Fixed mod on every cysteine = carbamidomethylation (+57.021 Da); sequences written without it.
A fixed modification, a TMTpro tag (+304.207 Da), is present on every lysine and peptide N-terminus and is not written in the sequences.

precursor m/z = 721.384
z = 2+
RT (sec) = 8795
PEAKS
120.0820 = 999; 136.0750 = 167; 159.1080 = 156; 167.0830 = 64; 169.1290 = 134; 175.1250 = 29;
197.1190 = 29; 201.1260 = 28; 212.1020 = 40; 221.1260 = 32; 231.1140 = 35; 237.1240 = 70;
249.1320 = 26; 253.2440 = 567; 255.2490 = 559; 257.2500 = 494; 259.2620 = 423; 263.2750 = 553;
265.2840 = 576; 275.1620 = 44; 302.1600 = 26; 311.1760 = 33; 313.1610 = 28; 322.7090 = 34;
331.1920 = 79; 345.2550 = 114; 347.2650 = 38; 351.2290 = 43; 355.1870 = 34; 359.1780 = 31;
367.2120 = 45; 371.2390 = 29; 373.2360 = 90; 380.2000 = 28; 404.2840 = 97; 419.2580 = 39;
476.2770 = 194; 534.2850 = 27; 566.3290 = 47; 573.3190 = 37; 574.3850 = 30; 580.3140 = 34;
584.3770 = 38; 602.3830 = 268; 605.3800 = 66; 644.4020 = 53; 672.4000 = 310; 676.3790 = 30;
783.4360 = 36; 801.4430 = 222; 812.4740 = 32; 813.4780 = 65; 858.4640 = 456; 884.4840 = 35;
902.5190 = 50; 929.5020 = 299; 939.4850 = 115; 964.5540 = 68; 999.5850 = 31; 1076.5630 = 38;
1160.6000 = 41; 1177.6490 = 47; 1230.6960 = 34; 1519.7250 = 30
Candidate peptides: {"NGPVEGAFTVF": "high"}
Modified residues: only the fixed ones; Molecular formula: C61[13C]7H101N13[15N]2O19; Monoisotopic mass: 1440.7574 Da; Protein's organism: Cricetulus griseus; Precursor neutral mass: 1440.753 Da
Annotated peaks: 120.0820 is imm F; 419.2580 is b_1; 476.2770 is b_2; 644.4020 is a_4; 672.4000 is b_4; 783.4360 is b_5-H2O; 801.4430 is b_5; 858.4640 is b_6; 929.5020 is b_7; 1076.5630 is b_8; 1160.6000 is b_9-NH3

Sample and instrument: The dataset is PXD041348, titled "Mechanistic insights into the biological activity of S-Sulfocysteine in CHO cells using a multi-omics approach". In terms of species, the sample is from Cricetulus griseus. Sample conditions: run type: fraction series; strain: CHO-K1 GS; material: cells; extract: tryptic peptides, high pH reversed-phase fraction; fraction: fraction 2. Proteins were digested with trypsin. Instrument | timsTOF Pro.